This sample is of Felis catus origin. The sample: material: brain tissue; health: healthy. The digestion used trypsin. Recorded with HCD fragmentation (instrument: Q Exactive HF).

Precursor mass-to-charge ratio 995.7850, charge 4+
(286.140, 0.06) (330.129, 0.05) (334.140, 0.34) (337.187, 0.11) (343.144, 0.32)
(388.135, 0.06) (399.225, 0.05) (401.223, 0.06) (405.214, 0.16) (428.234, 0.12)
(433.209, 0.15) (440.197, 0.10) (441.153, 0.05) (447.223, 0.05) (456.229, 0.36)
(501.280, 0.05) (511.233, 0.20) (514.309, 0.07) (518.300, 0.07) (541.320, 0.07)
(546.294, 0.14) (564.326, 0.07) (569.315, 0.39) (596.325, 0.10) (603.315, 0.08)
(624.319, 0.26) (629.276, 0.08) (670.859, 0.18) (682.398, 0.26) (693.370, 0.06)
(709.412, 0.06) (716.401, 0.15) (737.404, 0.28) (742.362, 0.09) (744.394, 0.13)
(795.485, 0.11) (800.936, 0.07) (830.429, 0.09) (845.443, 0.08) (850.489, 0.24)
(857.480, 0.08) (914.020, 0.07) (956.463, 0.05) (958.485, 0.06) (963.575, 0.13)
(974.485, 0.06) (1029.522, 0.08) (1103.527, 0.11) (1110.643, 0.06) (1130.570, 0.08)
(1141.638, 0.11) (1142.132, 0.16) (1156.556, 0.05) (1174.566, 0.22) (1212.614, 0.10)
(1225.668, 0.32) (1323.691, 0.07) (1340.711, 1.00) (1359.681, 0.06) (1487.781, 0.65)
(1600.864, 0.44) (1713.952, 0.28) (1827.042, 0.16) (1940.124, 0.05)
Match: FADVLGLEEEALGSVPAPACALLLLFPLTAQHENFRK - 0.99
Modified residues: none
Molecular formula: C183H287N45O52S
Monoisotopic mass: 3979.0917 Da
Mass error: +4.8 ppm
Bond coverage: 23 of 36
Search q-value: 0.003
Taxon: Felis catus
Observed mass: 3979.111 Da
Annotation: 286.14 -> int(ADV), 330.13 -> int(EEA), 334.14 -> b3, 337.19 -> int(PAPA), 343.14 -> int(APAC), 388.14 -> int(EEE), 399.23 -> int(ADVL), 401.22 -> int(CALL), 405.21 -> a4, 433.21 -> b4, 440.20 -> int(PAPAC), 456.23 -> int(PACAL), 511.23 -> int(PAPACA), 518.30 -> a5, 546.29 -> b5, 564.33 -> y4, 569.32 -> int(PACALL), 603.32 -> b6, 670.86 -> y11++, 693.37 -> y5, 716.40 -> b7, 744.39 -> y12++, 800.94 -> y13++, 830.43 -> y6, 845.44 -> b8, 857.48 -> y14++, 914.02 -> y15++, 958.49 -> y7, 974.49 -> b9, 1029.52 -> y8, 1103.53 -> b10, 1130.57 -> y9, 1141.64 -> y20++, 1142.13 -> y20++ isotope, 1156.56 -> b11-H2O, 1174.57 -> b11, 1225.67 -> y22++, 1323.69 -> y11-NH3, 1340.71 -> y11, 1487.78 -> y12, 1600.86 -> y13, 1713.95 -> y14, 1827.04 -> y15, 1940.12 -> y16